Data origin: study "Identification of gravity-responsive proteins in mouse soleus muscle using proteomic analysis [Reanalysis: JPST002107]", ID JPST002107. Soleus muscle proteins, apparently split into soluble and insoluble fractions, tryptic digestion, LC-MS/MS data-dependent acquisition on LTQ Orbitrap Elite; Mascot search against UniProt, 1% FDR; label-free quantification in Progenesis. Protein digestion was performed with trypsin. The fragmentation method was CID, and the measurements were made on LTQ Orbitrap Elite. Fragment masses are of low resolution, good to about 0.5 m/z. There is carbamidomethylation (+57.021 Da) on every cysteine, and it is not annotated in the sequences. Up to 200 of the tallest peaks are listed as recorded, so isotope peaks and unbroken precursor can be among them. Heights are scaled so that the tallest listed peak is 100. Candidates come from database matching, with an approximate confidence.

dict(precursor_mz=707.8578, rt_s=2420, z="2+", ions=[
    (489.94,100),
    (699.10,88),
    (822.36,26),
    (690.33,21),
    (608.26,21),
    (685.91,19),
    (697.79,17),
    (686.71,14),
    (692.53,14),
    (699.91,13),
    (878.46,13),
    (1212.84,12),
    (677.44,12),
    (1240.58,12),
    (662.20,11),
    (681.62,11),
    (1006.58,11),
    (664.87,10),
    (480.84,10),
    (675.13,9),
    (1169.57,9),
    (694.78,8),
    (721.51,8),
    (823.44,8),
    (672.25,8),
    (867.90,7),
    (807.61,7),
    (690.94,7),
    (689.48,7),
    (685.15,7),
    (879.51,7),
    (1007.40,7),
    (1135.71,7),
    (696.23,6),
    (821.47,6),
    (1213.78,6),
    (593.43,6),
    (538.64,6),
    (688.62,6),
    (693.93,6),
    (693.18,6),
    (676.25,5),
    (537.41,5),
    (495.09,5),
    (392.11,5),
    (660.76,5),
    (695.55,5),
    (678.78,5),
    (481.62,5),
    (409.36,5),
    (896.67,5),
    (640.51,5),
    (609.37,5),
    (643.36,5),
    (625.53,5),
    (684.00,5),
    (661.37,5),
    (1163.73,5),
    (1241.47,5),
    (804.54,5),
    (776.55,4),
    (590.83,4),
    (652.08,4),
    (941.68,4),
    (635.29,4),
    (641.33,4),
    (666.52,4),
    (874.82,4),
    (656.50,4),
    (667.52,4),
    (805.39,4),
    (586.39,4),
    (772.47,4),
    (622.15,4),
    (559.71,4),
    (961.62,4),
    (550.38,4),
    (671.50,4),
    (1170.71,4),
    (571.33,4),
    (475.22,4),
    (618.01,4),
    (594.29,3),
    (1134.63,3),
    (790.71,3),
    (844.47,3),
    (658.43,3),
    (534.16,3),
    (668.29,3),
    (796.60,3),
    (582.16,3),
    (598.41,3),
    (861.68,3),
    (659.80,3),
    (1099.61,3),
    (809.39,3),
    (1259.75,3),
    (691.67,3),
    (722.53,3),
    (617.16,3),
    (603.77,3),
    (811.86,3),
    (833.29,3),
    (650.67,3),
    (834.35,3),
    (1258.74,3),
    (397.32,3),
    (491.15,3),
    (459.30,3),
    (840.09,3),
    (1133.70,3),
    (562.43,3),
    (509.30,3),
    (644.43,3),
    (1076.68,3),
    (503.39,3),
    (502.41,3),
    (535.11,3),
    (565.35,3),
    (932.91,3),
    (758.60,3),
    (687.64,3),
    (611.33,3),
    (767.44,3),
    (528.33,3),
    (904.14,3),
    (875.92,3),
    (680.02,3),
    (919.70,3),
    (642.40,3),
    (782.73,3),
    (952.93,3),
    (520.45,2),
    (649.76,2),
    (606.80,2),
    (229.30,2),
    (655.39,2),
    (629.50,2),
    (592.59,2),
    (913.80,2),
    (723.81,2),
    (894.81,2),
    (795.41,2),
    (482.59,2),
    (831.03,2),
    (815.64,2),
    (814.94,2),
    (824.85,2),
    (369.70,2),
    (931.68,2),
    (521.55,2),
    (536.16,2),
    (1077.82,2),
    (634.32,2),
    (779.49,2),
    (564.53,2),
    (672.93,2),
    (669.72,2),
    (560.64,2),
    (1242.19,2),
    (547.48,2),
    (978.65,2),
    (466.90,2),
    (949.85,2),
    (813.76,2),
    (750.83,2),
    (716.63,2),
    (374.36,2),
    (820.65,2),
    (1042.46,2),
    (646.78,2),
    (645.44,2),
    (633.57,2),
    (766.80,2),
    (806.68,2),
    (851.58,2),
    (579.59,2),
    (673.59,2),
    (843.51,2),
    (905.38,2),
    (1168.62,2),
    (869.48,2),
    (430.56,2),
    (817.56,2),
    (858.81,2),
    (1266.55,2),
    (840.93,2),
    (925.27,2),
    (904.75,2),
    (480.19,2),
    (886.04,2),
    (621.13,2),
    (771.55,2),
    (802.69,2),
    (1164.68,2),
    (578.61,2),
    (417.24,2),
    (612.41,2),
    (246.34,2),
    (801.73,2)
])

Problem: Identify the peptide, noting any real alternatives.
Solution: FSSDRTIAQYAR
Assignment confidence: high
Also possible: none close

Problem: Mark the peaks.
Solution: 608.26 = y5, 721.51 = y6 +I, 822.36 = y7 +T, 489.94 = y8^2 +R, 878.46 = b8, 1006.58 = b9 +Q, 1169.57 = b10 +Y, 1240.58 = b11 +A, 480.84 = y8-H2O^2, 677.44 = b6-NH3, 699.10 = precursor-H2O^2, 609.37 = y5 M+1, 722.53 = y6 M+1, 823.44 = y7 M+1, 879.51 = b8 M+1, 1007.40 = b9 M+1, 1170.71 = b10 M+1, 1241.47 = b11 M+1